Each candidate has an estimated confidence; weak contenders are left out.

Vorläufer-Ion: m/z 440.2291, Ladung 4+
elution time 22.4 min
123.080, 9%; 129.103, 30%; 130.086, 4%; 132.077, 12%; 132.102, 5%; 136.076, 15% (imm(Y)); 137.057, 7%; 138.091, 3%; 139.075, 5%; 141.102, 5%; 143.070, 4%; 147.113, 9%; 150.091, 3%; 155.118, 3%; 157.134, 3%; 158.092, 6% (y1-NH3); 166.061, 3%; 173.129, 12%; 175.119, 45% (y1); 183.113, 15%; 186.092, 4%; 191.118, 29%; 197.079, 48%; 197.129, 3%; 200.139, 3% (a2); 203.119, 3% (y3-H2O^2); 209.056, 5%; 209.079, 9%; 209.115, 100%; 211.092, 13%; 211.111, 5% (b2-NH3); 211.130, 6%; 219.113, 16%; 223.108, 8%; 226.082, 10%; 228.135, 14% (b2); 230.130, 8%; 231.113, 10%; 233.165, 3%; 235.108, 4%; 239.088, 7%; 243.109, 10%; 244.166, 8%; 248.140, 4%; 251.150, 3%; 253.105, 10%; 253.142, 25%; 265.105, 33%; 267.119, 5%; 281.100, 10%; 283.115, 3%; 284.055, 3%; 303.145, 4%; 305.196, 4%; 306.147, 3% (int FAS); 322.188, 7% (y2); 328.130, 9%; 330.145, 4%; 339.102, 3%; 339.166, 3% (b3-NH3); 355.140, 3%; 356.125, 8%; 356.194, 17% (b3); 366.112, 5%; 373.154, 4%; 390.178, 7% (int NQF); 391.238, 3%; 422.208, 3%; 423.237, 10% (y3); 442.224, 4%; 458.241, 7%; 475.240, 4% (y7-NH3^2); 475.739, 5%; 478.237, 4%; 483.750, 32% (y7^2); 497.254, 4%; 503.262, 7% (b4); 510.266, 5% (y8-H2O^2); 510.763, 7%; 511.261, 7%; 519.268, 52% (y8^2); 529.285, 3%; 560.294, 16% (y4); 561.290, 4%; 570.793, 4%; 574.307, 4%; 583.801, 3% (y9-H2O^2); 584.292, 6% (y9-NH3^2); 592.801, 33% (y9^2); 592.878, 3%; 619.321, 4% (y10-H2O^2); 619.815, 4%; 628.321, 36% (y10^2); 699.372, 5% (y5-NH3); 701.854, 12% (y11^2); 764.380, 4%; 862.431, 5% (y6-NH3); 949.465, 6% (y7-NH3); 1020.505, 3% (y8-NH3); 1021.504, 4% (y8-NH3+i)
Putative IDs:
1. LNQFAFASYRHTFR (99%)
Mods: none
Elemental formula: C82H116N24O20
Monoisotopic mass: 1756.8798 Da
Backbone bonds with an ion: 10 of 13
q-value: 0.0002

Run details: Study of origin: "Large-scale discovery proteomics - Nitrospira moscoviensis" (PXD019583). In terms of species, the sample is from Nitrospira moscoviensis. Protein cleavage by trypsin. Instrument used: Q Exactive.